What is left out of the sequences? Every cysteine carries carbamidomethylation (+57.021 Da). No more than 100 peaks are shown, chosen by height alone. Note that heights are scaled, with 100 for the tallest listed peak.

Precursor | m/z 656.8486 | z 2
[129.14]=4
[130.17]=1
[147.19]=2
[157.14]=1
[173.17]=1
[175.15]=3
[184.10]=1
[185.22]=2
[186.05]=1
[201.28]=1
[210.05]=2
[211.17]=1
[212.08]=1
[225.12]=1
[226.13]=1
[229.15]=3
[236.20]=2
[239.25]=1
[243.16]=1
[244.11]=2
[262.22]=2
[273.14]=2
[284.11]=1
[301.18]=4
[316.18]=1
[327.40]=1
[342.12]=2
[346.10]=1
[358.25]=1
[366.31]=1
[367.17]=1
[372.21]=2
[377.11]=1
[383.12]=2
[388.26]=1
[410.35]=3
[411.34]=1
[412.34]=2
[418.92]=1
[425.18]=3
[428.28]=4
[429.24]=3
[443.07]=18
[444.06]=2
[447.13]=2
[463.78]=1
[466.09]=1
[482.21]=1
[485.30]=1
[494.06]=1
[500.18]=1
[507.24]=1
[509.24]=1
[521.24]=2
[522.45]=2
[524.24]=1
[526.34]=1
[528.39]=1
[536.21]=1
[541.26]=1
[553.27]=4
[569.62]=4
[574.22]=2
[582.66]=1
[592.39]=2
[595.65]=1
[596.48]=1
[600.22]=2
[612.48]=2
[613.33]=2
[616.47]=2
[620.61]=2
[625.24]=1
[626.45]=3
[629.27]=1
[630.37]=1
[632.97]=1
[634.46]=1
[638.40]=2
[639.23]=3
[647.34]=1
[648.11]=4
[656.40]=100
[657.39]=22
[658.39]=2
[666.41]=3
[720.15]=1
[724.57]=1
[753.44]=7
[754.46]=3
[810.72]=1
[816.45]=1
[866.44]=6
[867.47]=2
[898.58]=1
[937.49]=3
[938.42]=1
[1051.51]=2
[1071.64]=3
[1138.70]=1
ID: SSSNALSIKYSR
Est. probability: 0.99
Lower-ranked matches: n/a
PTMs: none
Monoisotopic mass: 1311.6783 Da
Precursor mass error: +3.3 ppm
Matched intensity: 14%
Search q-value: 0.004
Observed mass: 1311.683 Da
Order not shown by the fragments: S1-N4, Y10-R12
Matched peaks:
m/z 147.19: a2
m/z 358.25: b4-H2O
m/z 425.18: y3
m/z 447.13: b5
m/z 536.21: y4-NH3
m/z 553.27: y4
m/z 629.27: b7-H2O
m/z 647.34: b7
m/z 648.11: precursor-H2O++
m/z 666.41: y5
m/z 753.44: y6
m/z 754.46: y6 isotope
m/z 866.44: y7
m/z 867.47: y7 isotope
m/z 937.49: y8
m/z 938.42: y8 isotope

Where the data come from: Organism of origin: Sus scrofa domesticus. Recorded for this sample: strain: Duroc; material: seminal plasma extracellular vesicles; method: nano-LC C18, Orbitrap Fusion Lumos, positive mode, data-dependent acquisition. The proteins were cleaved with trypsin. Fragmentation was done with HCD. Fragment m/z values are accurate only to about 0.5.